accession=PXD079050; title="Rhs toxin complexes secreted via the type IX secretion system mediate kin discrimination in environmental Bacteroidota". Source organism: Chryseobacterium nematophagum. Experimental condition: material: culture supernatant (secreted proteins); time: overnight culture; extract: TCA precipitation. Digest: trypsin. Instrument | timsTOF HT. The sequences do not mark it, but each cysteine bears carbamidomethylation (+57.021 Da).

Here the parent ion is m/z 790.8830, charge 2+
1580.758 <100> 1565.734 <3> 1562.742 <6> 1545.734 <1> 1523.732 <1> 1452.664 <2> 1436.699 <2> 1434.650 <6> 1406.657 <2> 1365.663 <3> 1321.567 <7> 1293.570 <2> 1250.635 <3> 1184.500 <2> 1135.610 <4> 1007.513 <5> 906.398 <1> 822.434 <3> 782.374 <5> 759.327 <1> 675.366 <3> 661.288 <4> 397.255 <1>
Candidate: GSADDKGQFFMHLK, almost certain
Mods: none
Formula: C70H105N19O21S
Calculated mass: 1579.7453 Da
Share of listed intensity explained: 92%
Order taken from the database: G7-Q8, F10-M11
Fragment assignments:
y3 +HLK: 397.26
y5 +FM: 675.37
y6 +F: 822.43
y8 +GQ: 1007.51
y9 +K: 1135.61
y10 +D: 1250.64
y11 +D: 1365.66
y12 +A: 1436.70
y13 +S: 1523.73
b8: 759.33
b9 +F: 906.40
b11 +FM: 1184.50
b12 +H: 1321.57
b12(2+): 661.29
b13 +L: 1434.65
a12: 1293.57
a13: 1406.66
prec-NH3(2+): 782.37
prec: 1580.76